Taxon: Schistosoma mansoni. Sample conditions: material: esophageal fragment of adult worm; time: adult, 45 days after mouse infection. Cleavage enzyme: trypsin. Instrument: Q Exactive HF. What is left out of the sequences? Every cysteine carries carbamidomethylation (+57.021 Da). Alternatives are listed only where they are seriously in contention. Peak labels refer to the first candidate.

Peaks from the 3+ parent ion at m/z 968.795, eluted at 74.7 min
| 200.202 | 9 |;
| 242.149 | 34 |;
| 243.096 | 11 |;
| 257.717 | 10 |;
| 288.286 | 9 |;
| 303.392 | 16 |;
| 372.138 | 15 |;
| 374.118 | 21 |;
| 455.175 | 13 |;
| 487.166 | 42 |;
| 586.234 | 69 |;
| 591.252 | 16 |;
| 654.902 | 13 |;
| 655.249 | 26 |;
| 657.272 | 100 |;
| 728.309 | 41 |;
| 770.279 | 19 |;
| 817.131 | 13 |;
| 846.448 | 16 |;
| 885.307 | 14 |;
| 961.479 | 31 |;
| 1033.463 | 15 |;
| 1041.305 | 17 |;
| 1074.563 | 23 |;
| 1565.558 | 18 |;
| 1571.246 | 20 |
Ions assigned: {"846.45": "y7+", "961.48": "y8+ +D", "1074.56": "y9+ +L", "242.15": "b2+ +IQ"}
Putative IDs:
1. IQYEDALAASTTAM(+15.99)SNFLDTEVEQIK (tentative, 60%)
2. none of these (tentative, 40%)